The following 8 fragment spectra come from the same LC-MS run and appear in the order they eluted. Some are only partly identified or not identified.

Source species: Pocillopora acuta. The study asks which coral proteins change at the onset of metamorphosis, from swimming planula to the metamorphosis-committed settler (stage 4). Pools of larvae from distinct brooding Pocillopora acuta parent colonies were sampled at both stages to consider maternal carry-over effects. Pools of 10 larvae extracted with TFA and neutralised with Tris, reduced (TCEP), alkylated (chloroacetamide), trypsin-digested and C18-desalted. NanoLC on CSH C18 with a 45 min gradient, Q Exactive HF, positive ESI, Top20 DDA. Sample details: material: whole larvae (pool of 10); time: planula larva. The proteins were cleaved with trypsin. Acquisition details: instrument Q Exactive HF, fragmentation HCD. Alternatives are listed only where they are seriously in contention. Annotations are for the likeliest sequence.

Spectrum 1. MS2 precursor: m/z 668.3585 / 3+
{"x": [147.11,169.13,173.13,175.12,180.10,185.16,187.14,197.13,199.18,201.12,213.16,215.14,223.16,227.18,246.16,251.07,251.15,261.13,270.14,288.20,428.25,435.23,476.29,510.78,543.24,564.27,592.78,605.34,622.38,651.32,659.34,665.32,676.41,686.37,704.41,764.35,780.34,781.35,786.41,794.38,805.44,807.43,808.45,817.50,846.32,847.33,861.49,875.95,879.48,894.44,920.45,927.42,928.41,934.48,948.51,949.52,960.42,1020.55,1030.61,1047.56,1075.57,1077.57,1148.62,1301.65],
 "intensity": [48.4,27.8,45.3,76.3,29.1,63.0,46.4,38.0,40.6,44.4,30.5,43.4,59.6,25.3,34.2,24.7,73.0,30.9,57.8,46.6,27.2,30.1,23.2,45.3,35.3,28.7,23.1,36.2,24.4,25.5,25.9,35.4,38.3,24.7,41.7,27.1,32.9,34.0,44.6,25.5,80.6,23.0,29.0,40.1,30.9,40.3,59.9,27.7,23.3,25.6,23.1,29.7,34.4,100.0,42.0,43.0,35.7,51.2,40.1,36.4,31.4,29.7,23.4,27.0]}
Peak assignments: [(175.12, "y(1) +R"), (435.23, "y(3) +PY"), (605.34, "y(5) +AV"), (704.41, "y(6) +V"), (817.50, "y(7) +I"), (1030.61, "y(10) +GGV"), (875.95, "y(16)^2"), (251.15, "b(2) +HL"), (543.24, "b(10)^2"), (592.78, "b(11)^2 +V"), (223.16, "a(2)")]
Assignment: HLFTYGDHGGVIVAVPYR via the M+2 peak
Match confidence: fairly confident
Source protein: Sortilin-related receptor (PMEA_00004050, A0AAU9WHT0)
Protein positions: 904-921
Stretches of unproven order: H1-L2, F3-H8, A14-V15, P16-Y17

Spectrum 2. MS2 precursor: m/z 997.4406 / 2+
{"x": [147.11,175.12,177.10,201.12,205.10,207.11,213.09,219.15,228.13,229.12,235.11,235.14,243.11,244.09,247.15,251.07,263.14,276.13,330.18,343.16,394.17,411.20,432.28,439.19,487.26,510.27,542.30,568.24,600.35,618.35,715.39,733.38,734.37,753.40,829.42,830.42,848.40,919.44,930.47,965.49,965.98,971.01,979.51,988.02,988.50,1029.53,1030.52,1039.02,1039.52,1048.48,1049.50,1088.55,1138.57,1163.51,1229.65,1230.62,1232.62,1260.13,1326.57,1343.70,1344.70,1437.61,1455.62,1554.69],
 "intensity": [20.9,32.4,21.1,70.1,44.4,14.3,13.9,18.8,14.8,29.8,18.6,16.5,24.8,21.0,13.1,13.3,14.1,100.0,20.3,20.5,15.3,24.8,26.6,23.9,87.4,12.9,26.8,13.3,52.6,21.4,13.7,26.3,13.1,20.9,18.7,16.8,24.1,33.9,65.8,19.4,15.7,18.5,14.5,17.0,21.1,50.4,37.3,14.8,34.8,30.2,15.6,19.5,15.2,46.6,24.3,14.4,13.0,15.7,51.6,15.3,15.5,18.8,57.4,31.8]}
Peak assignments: [(147.11, "y(1) +K"), (432.28, "y(4) +TAL"), (618.35, "y(6) +AD"), (733.38, "y(7) +D"), (848.40, "y(8) +D"), (919.44, "y(9) +A"), (1048.48, "y(10) +E"), (1163.51, "y(11) +D"), (1326.57, "y(12) +Y"), (1455.62, "y(13) +E"), (1554.69, "y(14) +V"), (205.10, "b(2) +GF"), (276.13, "b(3) +A"), (439.19, "b(4) +Y"), (1437.61, "y(13)-H2O"), (177.10, "a(2)"), (411.20, "a(4)")]
Assignment: GFAYVEYDEADDADTALK via the M+1 peak
Match confidence: confident
Stretches of unproven order: G1-F2, A13-D14, T15-L17

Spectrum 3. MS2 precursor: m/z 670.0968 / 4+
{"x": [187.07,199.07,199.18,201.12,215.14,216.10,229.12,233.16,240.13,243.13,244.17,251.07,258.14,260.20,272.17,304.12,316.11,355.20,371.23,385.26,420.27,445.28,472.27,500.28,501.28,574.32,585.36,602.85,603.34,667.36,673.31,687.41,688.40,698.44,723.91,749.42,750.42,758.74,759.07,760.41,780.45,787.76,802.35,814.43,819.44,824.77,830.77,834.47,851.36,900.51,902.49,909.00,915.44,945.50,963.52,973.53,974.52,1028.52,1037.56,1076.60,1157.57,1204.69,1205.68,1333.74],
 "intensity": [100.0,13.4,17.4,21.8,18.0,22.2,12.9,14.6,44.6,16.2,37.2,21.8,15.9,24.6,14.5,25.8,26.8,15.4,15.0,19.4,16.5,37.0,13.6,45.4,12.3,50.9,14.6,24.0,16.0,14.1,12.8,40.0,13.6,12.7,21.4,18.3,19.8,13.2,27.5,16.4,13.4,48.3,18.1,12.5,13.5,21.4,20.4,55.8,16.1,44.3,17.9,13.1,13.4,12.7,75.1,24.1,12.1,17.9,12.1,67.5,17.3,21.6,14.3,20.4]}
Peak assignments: [(260.20, "y(2) +LK"), (445.28, "y(4) +GQ"), (574.32, "y(5) +E"), (687.41, "y(6) +L"), (834.47, "y(7) +F"), (963.52, "y(8) +E"), (1076.60, "y(9) +L"), (1204.69, "y(10) +K"), (602.85, "y(10)^2"), (1333.74, "y(11) +E"), (667.36, "y(11)^2"), (723.91, "y(12)^2 +L"), (780.45, "y(13)^2 +L"), (909.00, "y(15)^2 +QE"), (973.53, "y(16)^2 +E"), (1037.56, "y(17)^2 +K"), (758.74, "y(19)^3 +AE"), (787.76, "y(20)^3 +S"), (830.77, "y(21)^3 +E"), (187.07, "b(2) +DA"), (316.11, "b(3) +E"), (371.23, "y(3)-NH3"), (945.50, "y(8)-H2O"), (900.51, "y(15)-NH3^2"), (215.14, "int EL-CO"), (240.13, "int EK-H2O"), (243.13, "int EL"), (258.14, "int EK"), (759.07, "y(19)^3 isotope")]
Assignment: DAESAEKEQELLEKLEFLEGQLK via the M+1 peak
Match confidence: confident
Stretches of unproven order: D1-A2, A5-E6, Q9-E10, G20-Q21, L22-K23

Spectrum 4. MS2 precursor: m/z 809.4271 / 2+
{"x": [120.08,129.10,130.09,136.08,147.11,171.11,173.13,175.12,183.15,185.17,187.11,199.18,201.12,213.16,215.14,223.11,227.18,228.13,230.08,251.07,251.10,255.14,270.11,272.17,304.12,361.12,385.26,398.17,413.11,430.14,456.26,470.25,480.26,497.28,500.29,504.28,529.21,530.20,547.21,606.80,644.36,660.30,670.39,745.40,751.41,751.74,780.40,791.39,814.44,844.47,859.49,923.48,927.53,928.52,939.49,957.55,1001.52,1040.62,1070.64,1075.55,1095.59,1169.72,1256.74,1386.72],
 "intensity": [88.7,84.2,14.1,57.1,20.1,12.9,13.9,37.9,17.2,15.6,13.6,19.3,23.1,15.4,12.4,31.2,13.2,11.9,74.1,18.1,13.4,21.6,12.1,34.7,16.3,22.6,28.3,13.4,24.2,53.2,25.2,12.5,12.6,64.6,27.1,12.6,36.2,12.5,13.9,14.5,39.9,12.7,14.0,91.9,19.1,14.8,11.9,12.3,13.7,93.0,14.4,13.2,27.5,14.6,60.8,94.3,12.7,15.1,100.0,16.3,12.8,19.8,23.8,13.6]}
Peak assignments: [(175.12, "y(1) +R"), (272.17, "y(2) +P"), (497.28, "y(5) +PGA"), (644.36, "y(6) +F"), (745.40, "y(7) +T"), (844.47, "y(8) +V"), (957.55, "y(9) +L"), (1070.64, "y(10) +I"), (1169.72, "y(11) +V"), (1256.74, "y(12) +S"), (751.41, "y(14)^2 +NM"), (230.08, "b(2) +DN"), (361.12, "b(3) +M"), (547.21, "b(5) +SV"), (660.30, "b(6) +I"), (255.14, "y(2)-NH3"), (480.26, "y(5)-NH3"), (430.14, "b(4)-H2O"), (529.21, "b(5)-H2O"), (173.13, "int VT-CO"), (185.17, "int VI-CO"), (187.11, "int SV"), (199.18, "int IL-CO"), (201.12, "int VT"), (213.16, "int VI"), (227.18, "int IL"), (120.08, "Imm-F")]
Assignment: DNMSVILVTFPGAPR via the M+1 peak
Match confidence: confident
Stretches of unproven order: P11-A13

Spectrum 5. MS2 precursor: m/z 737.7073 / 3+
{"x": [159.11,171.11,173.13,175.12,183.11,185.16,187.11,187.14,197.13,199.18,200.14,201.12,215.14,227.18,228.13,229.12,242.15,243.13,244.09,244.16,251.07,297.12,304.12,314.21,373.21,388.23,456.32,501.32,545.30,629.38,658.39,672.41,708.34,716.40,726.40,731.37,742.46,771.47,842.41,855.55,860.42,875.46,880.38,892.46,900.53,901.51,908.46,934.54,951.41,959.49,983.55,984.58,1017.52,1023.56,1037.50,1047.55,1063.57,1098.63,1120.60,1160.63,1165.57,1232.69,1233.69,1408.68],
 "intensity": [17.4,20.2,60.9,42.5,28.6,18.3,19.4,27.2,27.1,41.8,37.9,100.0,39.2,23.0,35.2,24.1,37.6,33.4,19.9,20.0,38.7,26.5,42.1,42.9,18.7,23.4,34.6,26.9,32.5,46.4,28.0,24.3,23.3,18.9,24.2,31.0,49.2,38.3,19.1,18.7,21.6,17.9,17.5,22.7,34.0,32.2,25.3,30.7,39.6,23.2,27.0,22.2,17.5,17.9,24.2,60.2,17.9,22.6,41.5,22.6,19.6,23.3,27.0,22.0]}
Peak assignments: [(708.34, "y(5)"), (908.46, "y(7) +SL"), (1037.50, "y(8) +E"), (1165.57, "y(9) +Q"), (1408.68, "y(12) +GSV"), (297.12, "b(3)-H2O")]
Assignment: EANFNILGSVQESLYNHFK via the M+1 peak
Match confidence: tentative
Could also be: EANFNLLGSVQESLYNHFK via the M+1 peak - tentative

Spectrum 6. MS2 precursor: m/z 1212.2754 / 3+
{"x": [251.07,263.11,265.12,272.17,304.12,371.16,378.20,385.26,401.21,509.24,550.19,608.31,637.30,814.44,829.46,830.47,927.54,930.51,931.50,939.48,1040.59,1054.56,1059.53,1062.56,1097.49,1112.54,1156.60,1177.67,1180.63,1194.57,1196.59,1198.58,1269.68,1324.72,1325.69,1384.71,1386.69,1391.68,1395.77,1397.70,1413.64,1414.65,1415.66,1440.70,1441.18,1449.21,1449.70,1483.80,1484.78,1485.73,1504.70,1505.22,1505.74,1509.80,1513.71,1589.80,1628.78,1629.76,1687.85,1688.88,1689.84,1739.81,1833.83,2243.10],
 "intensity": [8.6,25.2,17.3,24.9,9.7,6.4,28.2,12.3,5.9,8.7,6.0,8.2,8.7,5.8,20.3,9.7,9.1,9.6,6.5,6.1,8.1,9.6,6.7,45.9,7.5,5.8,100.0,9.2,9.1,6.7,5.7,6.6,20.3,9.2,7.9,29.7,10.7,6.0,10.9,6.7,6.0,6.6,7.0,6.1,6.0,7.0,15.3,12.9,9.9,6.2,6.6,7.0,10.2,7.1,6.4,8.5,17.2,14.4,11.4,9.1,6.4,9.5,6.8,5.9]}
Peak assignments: [(272.17, "y(2) +PR"), (401.21, "y(3) +E"), (829.46, "y(7)"), (930.51, "y(8) +T"), (1059.53, "y(9) +E"), (1156.60, "y(10) +P"), (1269.68, "y(11) +L"), (1384.71, "y(12) +D"), (1483.80, "y(13) +V"), (1687.85, "y(15) +GF"), (2243.10, "y(20)"), (1449.21, "y(26)^2"), (1628.78, "y(29)^2 +MVQ[Deamidated]"), (265.12, "b(2) +TY"), (378.20, "b(3) +L"), (509.24, "b(4) +M"), (608.31, "b(5) +V"), (1391.68, "b(12)"), (1833.83, "b(16)"), (1440.70, "y(26)-NH3^2"), (1505.22, "y(27)-NH3^2"), (637.30, "b(11)-NH3^2"), (1449.70, "y(26)^2 isotope")]
Assignment: TYLMVQ[Deamidated]PVGYHTPDTEIGFVDLPETPFALEPR via the M+1 peak
Match confidence: tentative
Could also be: TYLMVQPVGYHTPDTEIGFVDLPETPFALEPR via the M+2 peak - doubtful
Source protein: Hcy-binding domain-containing protein (PMEA_00015720, A0AAU9X2K1)
Protein positions: 505-536

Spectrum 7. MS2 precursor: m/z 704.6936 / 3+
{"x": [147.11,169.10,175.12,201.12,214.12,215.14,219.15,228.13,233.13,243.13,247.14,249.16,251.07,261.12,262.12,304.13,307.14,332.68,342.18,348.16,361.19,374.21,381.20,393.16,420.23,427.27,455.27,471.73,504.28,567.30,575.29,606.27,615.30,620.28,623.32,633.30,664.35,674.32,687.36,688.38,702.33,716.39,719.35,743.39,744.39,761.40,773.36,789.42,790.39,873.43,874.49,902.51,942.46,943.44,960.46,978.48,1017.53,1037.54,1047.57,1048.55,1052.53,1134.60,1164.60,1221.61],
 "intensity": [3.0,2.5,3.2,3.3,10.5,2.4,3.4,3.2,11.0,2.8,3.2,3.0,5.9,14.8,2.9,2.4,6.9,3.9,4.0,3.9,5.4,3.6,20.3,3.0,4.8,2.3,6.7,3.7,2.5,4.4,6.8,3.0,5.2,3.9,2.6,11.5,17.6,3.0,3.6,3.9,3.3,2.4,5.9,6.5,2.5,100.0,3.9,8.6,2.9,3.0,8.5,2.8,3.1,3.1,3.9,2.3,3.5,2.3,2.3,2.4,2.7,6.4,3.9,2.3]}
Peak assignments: [(147.11, "y(1) +K"), (307.14, "y(2) +C[Carbamidomethyl]"), (420.23, "y(3) +L"), (567.30, "y(4) +F"), (664.35, "y(5) +P"), (332.68, "y(5)^2"), (761.40, "y(6) +P"), (381.20, "y(6)^2"), (874.49, "y(7) +I"), (214.12, "b(2) +VN"), (361.19, "b(3) +F"), (606.27, "b(5) +MN"), (719.35, "b(6) +L"), (790.39, "b(7) +A"), (702.33, "b(6)-NH3"), (773.36, "b(7)-NH3"), (873.43, "b(8)-H2O"), (228.13, "int NL"), (342.18, "int PPF"), (348.16, "int AP[Oxidation]Y"), (374.21, "int YIP"), (393.16, "int NFM"), (455.27, "int IPPF"), (615.30, "int PPFLC[Carbamidomethyl]")]
Assignment: VNFMNLATAP[Oxidation]YIPPFLC[Carbamidomethyl]K
Match confidence: leaning

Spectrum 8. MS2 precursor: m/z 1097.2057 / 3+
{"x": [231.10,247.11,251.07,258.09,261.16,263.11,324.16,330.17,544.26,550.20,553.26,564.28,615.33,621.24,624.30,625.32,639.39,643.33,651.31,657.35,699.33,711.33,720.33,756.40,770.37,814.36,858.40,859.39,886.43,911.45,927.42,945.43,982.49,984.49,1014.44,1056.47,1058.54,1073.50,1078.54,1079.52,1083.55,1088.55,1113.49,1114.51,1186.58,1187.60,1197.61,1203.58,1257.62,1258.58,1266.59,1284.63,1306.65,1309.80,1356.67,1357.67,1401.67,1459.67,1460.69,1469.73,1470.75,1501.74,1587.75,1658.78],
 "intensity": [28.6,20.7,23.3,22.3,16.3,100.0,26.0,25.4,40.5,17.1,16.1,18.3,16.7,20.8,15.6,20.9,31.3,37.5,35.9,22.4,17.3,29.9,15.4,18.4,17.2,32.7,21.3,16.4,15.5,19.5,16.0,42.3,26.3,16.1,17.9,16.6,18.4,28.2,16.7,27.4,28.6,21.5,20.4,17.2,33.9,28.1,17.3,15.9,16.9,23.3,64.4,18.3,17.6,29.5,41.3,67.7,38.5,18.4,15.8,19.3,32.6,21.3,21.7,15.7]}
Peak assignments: [(553.26, "y(4)"), (624.30, "y(5) +A"), (711.33, "y(6) +S"), (858.40, "y(7) +F"), (945.43, "y(8) +S"), (1073.50, "y(9) +Q"), (1186.58, "y(10) +L"), (1401.67, "y(12) +SQ"), (1587.75, "y(14) +SV"), (1266.59, "y(22)^2"), (231.10, "b(2) +TE"), (330.17, "b(3) +V"), (544.26, "b(5) +VD"), (643.33, "b(6) +V"), (756.40, "b(7) +I"), (927.42, "y(8)-H2O"), (1056.47, "y(9)-NH3"), (625.32, "b(6)-H2O"), (324.16, "int PPE"), (699.33, "int PPEVFE")]
Assignment: TEVVDVIPPEVFEDMSVSQLQSFSADQYK via the M+2 peak
Match confidence: fairly confident
Source protein: Stereocilin LRR domain-containing protein (pdam_00010836, A0A3M6TQ64)
Protein positions: 1057-1085
Stretches of unproven order: T1-E2, V4-D5, P8-M15, S16-V17, S18-Q19, D26-K29